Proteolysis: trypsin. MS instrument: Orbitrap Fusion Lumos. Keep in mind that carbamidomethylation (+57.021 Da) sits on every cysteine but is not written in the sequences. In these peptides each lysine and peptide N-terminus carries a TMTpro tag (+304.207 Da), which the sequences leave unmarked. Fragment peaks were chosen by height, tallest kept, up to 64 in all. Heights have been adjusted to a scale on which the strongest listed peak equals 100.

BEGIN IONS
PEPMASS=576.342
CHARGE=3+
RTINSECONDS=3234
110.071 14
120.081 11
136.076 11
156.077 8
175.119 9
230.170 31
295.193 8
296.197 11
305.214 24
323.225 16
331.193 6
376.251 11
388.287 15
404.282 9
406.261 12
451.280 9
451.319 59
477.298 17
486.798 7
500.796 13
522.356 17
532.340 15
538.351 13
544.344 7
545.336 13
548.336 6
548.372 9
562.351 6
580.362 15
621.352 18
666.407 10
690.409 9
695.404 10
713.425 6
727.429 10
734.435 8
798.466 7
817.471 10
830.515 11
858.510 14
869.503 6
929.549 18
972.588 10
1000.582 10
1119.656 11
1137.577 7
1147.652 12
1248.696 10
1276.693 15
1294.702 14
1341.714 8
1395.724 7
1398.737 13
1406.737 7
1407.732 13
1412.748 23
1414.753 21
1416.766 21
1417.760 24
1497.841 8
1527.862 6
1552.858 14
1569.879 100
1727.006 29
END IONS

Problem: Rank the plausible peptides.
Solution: RTPAQAAFEK
Posterior probability: 98%

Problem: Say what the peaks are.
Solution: 120.081 = immonium F, 305.214 = intact tag, 451.319 = y1, 500.796 = b7++, 545.336 = b2-NH3, 562.351 = y2-H2O, 580.362 = y2, 713.425 = b4-NH3, 727.429 = y3, 798.466 = y4, 830.515 = a5, 858.510 = b5, 869.503 = y5, 929.549 = b6, 972.588 = a7, 1000.582 = b7, 1119.656 = a8, 1147.652 = b8, 1248.696 = y9-H2O, 1276.693 = b9, 1727.006 = prec

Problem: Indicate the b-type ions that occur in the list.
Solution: b5, b6, b7, b8 and b9.

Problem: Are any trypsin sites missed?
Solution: 1 in total, after R1.

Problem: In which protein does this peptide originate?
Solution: Protein FAM32A (Fam32a, Q9CR80), residues 58 to 67.

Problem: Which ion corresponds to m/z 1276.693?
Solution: m/z 1276.693: b9, the first 9 residues (RTPAQAAFE), charge 1+.